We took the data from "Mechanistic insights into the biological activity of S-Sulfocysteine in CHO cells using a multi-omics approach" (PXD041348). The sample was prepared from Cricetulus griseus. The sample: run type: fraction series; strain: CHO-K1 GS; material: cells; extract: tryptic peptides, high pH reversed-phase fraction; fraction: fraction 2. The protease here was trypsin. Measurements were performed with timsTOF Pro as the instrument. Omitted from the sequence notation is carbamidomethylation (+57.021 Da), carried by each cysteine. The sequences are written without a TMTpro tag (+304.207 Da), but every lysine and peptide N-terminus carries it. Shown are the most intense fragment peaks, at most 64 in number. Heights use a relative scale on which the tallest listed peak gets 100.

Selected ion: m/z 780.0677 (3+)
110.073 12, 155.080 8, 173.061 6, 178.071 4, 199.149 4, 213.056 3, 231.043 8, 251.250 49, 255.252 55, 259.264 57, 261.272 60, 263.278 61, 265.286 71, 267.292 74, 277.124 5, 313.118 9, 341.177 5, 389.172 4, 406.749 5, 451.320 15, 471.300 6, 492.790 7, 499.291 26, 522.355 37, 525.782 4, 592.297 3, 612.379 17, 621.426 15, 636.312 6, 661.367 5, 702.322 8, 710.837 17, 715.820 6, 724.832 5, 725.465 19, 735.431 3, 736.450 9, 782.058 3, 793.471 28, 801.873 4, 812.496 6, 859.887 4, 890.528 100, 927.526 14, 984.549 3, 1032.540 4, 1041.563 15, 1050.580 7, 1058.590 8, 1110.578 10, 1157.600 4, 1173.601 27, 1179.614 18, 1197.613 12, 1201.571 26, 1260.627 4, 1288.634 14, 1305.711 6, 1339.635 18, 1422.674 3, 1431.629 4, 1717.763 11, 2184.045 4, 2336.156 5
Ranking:
1. GHIISDGGCSCPGDVAK 99%
Calculated mass: 2337.1702 Da; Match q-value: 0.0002; Protein match: GMP reductase (Gmpr2, G3HDD3); Location: 214-230; Precursor neutral mass: 2337.181 Da; Order not shown by the fragments: G1-H2, C9-S10
Peaks accounted for: 890.528: y6+, 522.355: y2+, 793.471: y5+, 499.291: b2+, 725.465: b4+, 612.379: b3+, 621.426: y3+, 1041.563: b8+, 451.320: y1+, 1288.634: b10+, 927.526: b6+, 110.073: imm. H, 1717.763: b14+, 736.450: y4+, 471.300: a2+, 812.496: b5+, 715.820: b11-H2O++, 724.832: b11++, 406.749: b5++, 801.873: b13++, 525.782: y7++, 1032.540: y7-H2O+, 1260.627: a10+, 592.297: b9-H2O++, 984.549: b7+